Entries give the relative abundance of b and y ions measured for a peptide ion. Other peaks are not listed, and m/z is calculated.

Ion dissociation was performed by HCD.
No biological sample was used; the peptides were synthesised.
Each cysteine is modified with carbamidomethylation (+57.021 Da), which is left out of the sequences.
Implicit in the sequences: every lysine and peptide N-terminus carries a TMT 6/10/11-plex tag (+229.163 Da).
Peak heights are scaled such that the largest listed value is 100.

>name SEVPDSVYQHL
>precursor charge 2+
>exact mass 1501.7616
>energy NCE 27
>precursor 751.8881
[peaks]
269.161[100] (y2)
397.219[14] (y3)
446.245[9] (b2)
545.313[26] (b3)
560.283[17] (y4)
686.341[94] (b10(2+))
746.383[24] (y6)
757.393[39] (b5)
844.425[10] (b6)
943.493[39] (b7)
958.463[10] (y8)
1106.557[24] (b8)
1234.615[62] (b9)

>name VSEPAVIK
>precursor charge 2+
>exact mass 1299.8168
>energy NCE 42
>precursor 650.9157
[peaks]
329.239[65] (b1)
330.236[10] (y4(2+))
376.276[100] (y1)
416.271[47] (b2)
489.360[56] (y2)
545.313[75] (b3)
588.428[27] (y3)
642.366[13] (b4)
659.465[8] (y4)
713.403[38] (b5)
756.518[69] (y5)
812.472[31] (b6)
885.561[5] (y6)
925.556[9] (b7)
972.593[18] (y7)

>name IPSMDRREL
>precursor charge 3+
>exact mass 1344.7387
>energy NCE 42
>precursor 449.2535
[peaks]
132.102[4] (y1)
287.177[16] (y4(2+))
343.254[100] (b1)
410.211[1] (y6(2+))
417.246[6] (y3)
440.307[3] (b2)
453.727[2] (y7(2+))
465.257[2] (b6(2+))
502.253[20] (y8(2+))
527.339[25] (b3)
573.347[4] (y4)
658.380[2] (b4)
773.406[4] (b5)

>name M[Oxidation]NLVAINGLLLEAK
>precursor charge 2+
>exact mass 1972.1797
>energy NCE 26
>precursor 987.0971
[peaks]
376.276[100] (y1)
377.206[27] (b1)
447.313[75] (y2)
491.249[15] (b2)
576.355[54] (y3)
604.333[44] (b3)
689.440[42] (y4)
703.401[77] (b4)
774.438[29] (b5)
802.524[31] (y5)
887.522[54] (b6)
915.608[10] (y6)
972.629[38] (y7)
1001.565[29] (b7)
1086.672[75] (y8)
1171.671[21] (b9)
1199.756[37] (y9)
1270.793[83] (y10)
1284.755[19] (b10)
1369.862[42] (y11)
1397.839[19] (b11)
1526.881[25] (b12)
1596.989[17] (y13)
1597.918[19] (b13)

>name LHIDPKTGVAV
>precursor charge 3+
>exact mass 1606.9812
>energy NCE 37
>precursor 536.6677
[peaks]
118.086[7] (y1)
189.123[11] (y2)
240.660[14] (b2(2+))
297.202[5] (b3(2+))
343.254[15] (b1)
354.716[100] (b4(2+))
403.242[2] (b5(2+))
450.789[1] (y7(2+))
480.313[58] (b2)
581.871[10] (b6(2+))
593.397[5] (b3)
632.395[3] (b7(2+))
660.906[20] (b8(2+))
708.424[26] (b4)
710.440[9] (b9(2+))
745.958[4] (b10(2+))
803.519[1] (y6)
900.572[8] (y7)
1015.599[1] (y8)

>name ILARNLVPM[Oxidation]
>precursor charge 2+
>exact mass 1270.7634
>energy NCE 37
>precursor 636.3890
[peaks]
166.053[18] (y1)
263.106[72] (y2)
342.242[13] (b4(2+))
343.254[23] (b1)
362.174[4] (y3)
399.263[34] (b5(2+))
455.805[66] (b6(2+))
505.340[100] (b7(2+))
527.375[11] (b3)
553.866[16] (b8(2+))
683.477[5] (b4)
797.519[5] (b5)
816.440[1] (y7)
910.604[20] (b6)
929.524[6] (y8)
1009.672[41] (b7)

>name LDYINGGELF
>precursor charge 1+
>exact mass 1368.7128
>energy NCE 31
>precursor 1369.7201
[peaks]
279.170[2] (y2)
343.254[51] (b1)
734.429[36] (b4)
848.472[51] (b5)
905.493[28] (b6)
962.514[31] (b7)
1091.557[100] (b8)
1204.641[42] (b9)

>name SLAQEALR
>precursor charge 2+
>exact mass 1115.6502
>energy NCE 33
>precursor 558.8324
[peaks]
175.119[100] (y1)
288.203[6] (y2)
317.202[28] (b1)
359.240[59] (y3)
430.286[24] (b2)
488.283[8] (y4)
501.323[39] (b3)
616.341[10] (y5)
629.382[46] (b4)
687.378[25] (y6)
758.425[90] (b5)
800.462[28] (y7)
829.462[91] (b6)
942.546[42] (b7)